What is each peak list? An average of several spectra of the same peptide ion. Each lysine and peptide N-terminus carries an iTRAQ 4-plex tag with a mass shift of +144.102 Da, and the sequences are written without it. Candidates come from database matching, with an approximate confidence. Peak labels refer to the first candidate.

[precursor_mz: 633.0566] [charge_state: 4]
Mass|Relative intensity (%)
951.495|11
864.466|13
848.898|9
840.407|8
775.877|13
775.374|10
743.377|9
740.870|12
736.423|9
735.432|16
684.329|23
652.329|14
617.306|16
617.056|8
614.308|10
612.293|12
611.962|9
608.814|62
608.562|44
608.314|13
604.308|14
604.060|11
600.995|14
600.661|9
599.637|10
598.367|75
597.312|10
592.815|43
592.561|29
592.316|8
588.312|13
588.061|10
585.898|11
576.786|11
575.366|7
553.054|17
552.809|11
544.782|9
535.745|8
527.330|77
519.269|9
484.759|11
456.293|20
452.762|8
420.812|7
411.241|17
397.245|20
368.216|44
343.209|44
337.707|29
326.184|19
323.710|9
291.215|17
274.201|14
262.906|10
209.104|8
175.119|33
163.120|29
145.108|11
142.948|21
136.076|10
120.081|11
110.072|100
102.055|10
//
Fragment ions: 175.119 = y1+ +R, 343.209 = y3+ +PA, 456.293 = y4+ +I, 527.330 = y5+ +A, 598.367 = y6+ +A, 735.432 = y7+ +H, 368.216 = y7++, 864.466 = y8+ +E, 951.495 = y9+ +S, 337.707 = b3++ +KQE, 411.241 = b4++ +F, 484.759 = b5++ +M(ox), 326.184 = y3-NH3+, 519.269 = b6-H3PO4++, 576.786 = b7-H3PO4++, 684.329 = b9-H3PO4++, 740.870 = b10-H3PO4++, 608.562 = precursor-H3PO4++++, 617.056 = precursor-CH4SO++++, 209.104 = int(HA), 102.055 = Imm-E, 110.072 = Imm-H, 120.081 = Imm-F, 145.108 = tag ion, 608.814 = precursor-H3PO4++++ isotope, 617.306 = precursor-CH4SO++++ isotope, 736.423 = y7+ isotope
Assignment: KQEFM(ox)S(ph)DTNLSEHAAIPAR
Chance of being right: 0.95
Other candidates: none close
Cleavages seen: 11 of 18
Residues whose order the peaks leave open: K1-E3, S6-L10, P17-A18

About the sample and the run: Taxonomy: Mus musculus. Precursor fragmentation: HCD.